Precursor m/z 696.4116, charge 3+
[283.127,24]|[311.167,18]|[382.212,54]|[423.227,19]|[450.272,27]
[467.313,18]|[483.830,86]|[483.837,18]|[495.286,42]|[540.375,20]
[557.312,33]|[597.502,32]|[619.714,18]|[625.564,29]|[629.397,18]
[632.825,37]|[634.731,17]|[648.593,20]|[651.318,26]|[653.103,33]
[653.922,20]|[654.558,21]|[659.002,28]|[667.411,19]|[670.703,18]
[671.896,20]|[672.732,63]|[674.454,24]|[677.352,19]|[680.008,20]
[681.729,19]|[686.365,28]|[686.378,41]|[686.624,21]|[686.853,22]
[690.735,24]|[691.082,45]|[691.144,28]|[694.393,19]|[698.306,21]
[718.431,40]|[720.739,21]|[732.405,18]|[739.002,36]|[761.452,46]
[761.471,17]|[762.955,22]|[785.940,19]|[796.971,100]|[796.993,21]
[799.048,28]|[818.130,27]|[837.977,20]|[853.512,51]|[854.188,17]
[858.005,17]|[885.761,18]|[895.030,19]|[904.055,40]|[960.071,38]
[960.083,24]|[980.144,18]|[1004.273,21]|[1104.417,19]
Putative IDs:
* APNVLASEPEIPKGIRAVLL	probable
PTMs: none | Formula: C95H163N25O27 | Theoretical neutral mass: 2086.2150 Da | Explained intensity: 29% | Bonds covered: 7 of 19 | Protein match: Adenylate kinase 2, mitochondrial (Ak2, Q9WTP6) | Location: 2-21 | Taxon: Mus musculus | Precursor neutral mass: 2086.213 Da | Stretches of unproven order: N3-V4, S7-E10, P12-L20
Fragment assignments: 796.971 y15(2+), 483.830 y9(2+), 672.732 y19(3+), 382.212 b4, 853.512 y16(2+), 761.452 y14(2+), 495.286 b5, 960.071 y18(2+), 690.735 precursor-NH3(3+), 540.375 y10(2+)

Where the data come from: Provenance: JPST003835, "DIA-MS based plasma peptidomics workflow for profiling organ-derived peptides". Taxonomy: Mus musculus. Recorded for this sample: material: liver; extract: endogenous peptide extract. No protease was added before measurement. Analysis was carried out on timsTOF HT.